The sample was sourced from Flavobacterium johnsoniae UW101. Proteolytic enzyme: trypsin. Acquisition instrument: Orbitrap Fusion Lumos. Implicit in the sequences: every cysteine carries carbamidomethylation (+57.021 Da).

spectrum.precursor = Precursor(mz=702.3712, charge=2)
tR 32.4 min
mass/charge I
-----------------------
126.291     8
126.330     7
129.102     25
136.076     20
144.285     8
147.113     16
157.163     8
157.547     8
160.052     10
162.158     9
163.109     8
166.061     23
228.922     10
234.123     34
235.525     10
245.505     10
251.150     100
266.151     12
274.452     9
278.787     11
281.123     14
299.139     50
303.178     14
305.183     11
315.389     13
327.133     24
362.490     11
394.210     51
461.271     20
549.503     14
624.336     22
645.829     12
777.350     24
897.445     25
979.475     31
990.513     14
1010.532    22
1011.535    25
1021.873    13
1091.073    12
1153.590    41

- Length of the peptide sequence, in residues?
  12 amino acid residues.

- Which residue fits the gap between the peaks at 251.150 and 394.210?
  Subtraction gives 143.060, which matches the residue mass of glutamate (E) with methylation (143.058).

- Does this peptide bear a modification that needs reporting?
  Yes, it has methylation on E3.

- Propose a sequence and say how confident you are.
  LHE[Methyl]ISWYGVGTK, fairly confident, 90%

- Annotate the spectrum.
  y1-H2O+	129.10
imm Y	136.08
y1+	147.11
b2+	251.15
HE[Methyl] internal	281.12
y3+	305.18
b3+	394.21
y5+	461.27
y6+	624.34
y11++	645.83
y8+	897.45
y9+	1010.53
y9+ M+1	1011.54
y10+	1153.59